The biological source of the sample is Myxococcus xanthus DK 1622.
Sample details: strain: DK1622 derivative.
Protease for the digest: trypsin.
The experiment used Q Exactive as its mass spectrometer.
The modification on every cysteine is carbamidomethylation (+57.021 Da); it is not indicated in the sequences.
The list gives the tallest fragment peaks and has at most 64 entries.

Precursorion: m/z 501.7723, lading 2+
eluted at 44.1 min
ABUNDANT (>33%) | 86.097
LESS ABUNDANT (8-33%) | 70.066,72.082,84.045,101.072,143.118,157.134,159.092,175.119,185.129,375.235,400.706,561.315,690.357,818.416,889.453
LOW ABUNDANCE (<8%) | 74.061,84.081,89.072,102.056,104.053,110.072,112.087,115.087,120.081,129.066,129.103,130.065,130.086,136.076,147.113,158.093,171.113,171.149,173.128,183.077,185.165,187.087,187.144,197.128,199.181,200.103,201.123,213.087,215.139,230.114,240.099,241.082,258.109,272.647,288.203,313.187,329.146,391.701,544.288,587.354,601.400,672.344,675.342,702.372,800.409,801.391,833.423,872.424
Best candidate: LAQEWSLR (very high)
Modified residues: none
Elemental formula: C45H71N13O13
Mass error: +0.6 ppm
Explained intensity: 75%
Bonds covered: 7 of 7
Protein match: DNA gyrase subunit A (gyrA, Q1DE91)
Species: Myxococcus xanthus
Precursor neutral mass: 1001.530 Da
Fragment annotation: 84.045: immonium E-18, 86.097: immonium L/I, 101.072: immonium Q, 102.056: immonium E, 112.087: immonium R-17, 157.134: a2, 158.093: y1-17, 159.092: immonium W, 173.128: int(SL-28), 175.119: y1, 185.129: b2, 200.103: int(AQ), 201.123: int(SL), 230.114: int(QE-28), 240.099: int(QE-18), 258.109: int(QE), 272.647: y4-17^2+, 288.203: y2, 313.187: b3, 329.146: int(AQE), 375.235: y3, 400.706: y6-18^2+, 544.288: y4-17, 561.315: y4, 672.344: y5-18, 690.357: y5, 800.409: y6-18, 801.391: y6-17, 818.416: y6, 872.424: y7-17, 889.453: y7